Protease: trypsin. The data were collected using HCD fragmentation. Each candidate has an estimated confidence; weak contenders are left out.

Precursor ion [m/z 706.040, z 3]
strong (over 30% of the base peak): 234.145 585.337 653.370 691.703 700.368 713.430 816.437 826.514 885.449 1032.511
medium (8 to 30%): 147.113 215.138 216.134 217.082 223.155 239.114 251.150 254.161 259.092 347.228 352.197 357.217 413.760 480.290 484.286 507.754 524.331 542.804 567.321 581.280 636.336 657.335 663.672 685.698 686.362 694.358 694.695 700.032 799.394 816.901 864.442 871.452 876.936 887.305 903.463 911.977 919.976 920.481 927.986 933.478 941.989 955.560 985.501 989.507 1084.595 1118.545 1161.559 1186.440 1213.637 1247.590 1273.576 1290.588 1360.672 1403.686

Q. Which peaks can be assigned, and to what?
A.
147.113  y1
216.134  y2-H2O
217.082  int(SE)
223.155  int(HI-CO)
234.145  y2
239.114  int(TH)
251.150  int(HI)
259.092  int(EE)
347.228  y3
352.197  int(THI)
357.217  y6++
413.760  y7++
480.290  int(LKTH)
484.286  y4
507.754  b8-H2O++
524.331  b4
542.804  y9++
567.321  y5-H2O
581.280  b9++
585.337  y5
636.336  b5-NH3
653.370  b5
700.032  prec-H2O+++
700.368  prec-NH3+++
713.430  y6
816.437  b6
816.901  b13++
826.514  y7
876.936  b14-NH3++
885.449  b14++
903.463  b7
933.478  b15-NH3++
941.989  b15++
955.560  y8
985.501  b16++
1032.511  b8
1084.595  y9
1161.559  b9
1213.637  y10
1273.576  b10-NH3
1290.588  b10
1403.686  b11

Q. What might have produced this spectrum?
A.
#1 [Carbamyl]-RPKVEYSEEELKTHISK, probability 0.98

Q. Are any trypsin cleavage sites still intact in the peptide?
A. Missed cleavage count: 2; located after K3 and K12.

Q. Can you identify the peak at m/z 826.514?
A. For m/z 826.514, the assignment is y7: the last 7 residues (LKTHISK), charge 1+.